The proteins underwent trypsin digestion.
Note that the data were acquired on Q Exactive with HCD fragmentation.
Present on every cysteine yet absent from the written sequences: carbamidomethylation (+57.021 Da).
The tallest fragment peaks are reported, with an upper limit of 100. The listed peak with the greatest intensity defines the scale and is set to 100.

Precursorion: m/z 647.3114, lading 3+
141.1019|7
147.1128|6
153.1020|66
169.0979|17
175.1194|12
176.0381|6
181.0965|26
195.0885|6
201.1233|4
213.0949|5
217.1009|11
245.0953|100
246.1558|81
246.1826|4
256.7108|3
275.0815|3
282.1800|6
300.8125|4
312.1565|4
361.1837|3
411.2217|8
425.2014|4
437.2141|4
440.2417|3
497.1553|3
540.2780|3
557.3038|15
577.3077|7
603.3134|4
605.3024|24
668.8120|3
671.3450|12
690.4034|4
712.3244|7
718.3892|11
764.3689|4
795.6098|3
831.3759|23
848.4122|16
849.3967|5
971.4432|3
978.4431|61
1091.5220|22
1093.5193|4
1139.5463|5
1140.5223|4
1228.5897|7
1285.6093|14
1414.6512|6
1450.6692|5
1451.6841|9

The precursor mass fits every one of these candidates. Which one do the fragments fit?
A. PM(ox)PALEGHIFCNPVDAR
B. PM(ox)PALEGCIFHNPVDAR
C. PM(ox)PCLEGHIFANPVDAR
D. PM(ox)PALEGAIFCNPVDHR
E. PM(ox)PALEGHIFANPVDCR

PM(ox)PALEGHIFCNPVDAR, labeled A. Matched b and y ions: 18 for A, 13 for B, 8 for C, 8 for D and 13 for E.

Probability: 0.95
Fragment ions: {"b2": 245.0953, "y2": 246.1558, "y8": 978.4431, "y3++": 181.0965, "internal PALEGH": 605.3024, "y7": 831.3759, "y9": 1091.5220, "internal PA": 169.0979, "y15++": 848.4122, "y5": 557.3038, "y11": 1285.6093, "y6": 671.3450, "y1": 175.1194, "a2": 217.1009, "internal PALE": 411.2217, "b7": 712.3244, "y10": 1228.5897, "internal PA-CO": 141.1019, "internal GH": 195.0885, "y12": 1414.6512, "internal PAL": 282.1800, "b8": 849.3967, "b8++": 425.2014, "internal PVD": 312.1565, "y13++": 764.3689, "internal LEGH": 437.2141, "y3": 361.1837, "y5-NH3": 540.2780, "internal CN": 275.0815}